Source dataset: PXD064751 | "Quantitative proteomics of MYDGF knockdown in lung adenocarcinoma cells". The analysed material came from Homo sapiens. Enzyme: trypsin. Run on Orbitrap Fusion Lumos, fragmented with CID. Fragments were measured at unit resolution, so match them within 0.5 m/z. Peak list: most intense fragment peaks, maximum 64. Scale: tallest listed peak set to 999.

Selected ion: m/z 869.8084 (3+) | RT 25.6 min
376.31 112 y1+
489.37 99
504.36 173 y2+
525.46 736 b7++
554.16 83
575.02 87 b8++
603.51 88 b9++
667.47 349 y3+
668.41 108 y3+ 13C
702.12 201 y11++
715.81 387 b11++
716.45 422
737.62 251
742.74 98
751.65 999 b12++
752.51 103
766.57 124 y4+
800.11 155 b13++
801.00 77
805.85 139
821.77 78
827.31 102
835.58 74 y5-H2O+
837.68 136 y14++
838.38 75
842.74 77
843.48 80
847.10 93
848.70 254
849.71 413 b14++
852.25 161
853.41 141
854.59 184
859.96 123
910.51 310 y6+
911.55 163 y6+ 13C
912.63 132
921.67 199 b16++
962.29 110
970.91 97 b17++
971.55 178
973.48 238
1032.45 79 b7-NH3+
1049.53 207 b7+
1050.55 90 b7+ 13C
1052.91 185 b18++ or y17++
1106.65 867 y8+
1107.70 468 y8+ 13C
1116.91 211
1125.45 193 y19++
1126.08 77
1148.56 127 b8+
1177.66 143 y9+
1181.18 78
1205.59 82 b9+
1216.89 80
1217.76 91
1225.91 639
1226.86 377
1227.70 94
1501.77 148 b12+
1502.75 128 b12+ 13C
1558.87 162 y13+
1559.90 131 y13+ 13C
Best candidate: [TMT6plex]-ESGRFQDVGPQAPVGSVYQK[TMT6plex] 99%
Formula: C110[13C]8H185N29[15N]2O35; Theoretical neutral mass: 2606.3858 Da; Precursor error: +6.7 ppm; Explained intensity: 62%; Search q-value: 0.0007; Taxon: Homo sapiens; Observed mass: 2606.403 Da; Order taken from the database: S2-Q6, P10-Q11, G15-S16